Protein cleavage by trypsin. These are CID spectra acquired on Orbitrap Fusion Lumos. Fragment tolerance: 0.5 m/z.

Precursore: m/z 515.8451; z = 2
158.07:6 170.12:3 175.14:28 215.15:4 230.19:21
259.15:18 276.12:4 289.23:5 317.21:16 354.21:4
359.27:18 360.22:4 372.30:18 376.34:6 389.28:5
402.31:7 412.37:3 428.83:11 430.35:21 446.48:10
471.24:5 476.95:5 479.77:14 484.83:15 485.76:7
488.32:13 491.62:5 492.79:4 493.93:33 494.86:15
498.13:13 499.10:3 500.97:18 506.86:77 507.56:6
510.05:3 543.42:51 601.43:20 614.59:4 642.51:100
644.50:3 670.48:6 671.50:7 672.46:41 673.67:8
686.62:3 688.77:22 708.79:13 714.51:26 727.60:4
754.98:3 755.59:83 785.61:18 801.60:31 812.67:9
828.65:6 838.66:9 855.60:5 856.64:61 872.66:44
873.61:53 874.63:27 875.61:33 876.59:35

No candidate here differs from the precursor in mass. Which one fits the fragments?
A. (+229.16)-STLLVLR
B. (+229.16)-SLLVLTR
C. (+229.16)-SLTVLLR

Chosen: B ((+229.16)-SLLVLTR). How many b and y ions match? 5 for A, 12 for B and 6 for C.

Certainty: secure, 99%
Labelled peaks: 158.07 (y1-17), 175.14 (y1), 259.15 (y2-17), 276.12 (y2), 289.23 (a1), 317.21 (b1), 372.30 (y3-17), 389.28 (y3), 402.31 (a2), 412.37 (b2-18), 430.35 (b2), 471.24 (y4-17), 488.32 (y4), 506.86 (prec-18^2), 543.42 (b3), 601.43 (y5), 642.51 (b4), 714.51 (y6), 727.60 (a5), 755.59 (b5), 828.65 (a6), 838.66 (b6-18), 856.64 (b6)